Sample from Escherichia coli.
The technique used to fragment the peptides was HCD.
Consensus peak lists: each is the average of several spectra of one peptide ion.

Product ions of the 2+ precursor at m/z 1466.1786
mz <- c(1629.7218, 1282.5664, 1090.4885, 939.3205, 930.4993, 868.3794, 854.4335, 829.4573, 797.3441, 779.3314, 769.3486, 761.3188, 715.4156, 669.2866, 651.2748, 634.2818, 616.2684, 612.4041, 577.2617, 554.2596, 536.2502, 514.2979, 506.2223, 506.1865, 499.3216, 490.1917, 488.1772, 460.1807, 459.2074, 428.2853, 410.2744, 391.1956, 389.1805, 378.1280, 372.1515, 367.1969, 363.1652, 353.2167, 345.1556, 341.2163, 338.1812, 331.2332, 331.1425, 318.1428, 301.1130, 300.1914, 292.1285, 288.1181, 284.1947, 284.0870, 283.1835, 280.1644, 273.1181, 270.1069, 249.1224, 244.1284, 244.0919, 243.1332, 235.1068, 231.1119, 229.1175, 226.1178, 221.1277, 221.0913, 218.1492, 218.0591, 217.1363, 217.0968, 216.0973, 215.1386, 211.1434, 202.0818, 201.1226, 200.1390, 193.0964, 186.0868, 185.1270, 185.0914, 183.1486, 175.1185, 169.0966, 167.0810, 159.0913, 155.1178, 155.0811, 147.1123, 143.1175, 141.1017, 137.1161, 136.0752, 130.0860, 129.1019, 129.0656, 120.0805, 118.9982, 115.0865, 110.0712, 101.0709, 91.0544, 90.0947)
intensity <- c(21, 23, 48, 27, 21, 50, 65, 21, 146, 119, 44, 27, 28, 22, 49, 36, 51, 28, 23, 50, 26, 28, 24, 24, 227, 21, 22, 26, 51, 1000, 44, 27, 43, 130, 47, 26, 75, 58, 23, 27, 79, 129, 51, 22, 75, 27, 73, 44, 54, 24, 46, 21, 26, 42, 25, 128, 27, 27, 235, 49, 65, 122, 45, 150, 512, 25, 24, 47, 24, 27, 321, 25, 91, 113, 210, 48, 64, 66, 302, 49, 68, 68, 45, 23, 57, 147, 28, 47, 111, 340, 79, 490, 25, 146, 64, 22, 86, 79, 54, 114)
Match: GAN[+0.9840]FDKYAGQDIVSN[+0.9840]ASC[+57.0215]TTNCLAPLAK
Probability correct: 95%
Could also be: nothing close
Formula: C124H195N33O45S2
Calculated monoisotopic mass: 2930.3426 Da
Explained intensity: 55%
Order not fixed by the main ion series: G1-A2, F4-D5, G9-T19
Matched peaks: y4 at 428.29, y2 at 218.15, y1-H2O at 129.10, imm(Y) at 136.08, y5 at 499.32, y1 at 147.11, b7 at 797.34, imm(F) at 120.08, internal-N[+0.9840]FD at 378.13, y3 at 331.23, b7-H2O at 779.33, y2-H2O at 200.14, y2-NH3 at 201.12, a2 at 101.07, y1-NH3 at 130.09, internal-GQD at 301.11, internal-YAG at 292.13, internal-APLA at 353.22, internal-NCL at 331.14, b6-H2O at 616.27, internal-FDKY at 554.26, b8 at 868.38, internal-AGQD at 372.15, y4-H2O at 410.27, a7 at 769.35, b6 at 634.28, y7 at 715.42, y6 at 612.40, internal-FDK at 391.20, internal-IVS at 300.19, b3 at 244.09, b2 at 129.07, internal-N[+0.9840]FDK at 506.22, a3 at 216.10, b5 at 506.19, b5-H2O at 488.18, y8 at 829.46, y9 at 930.50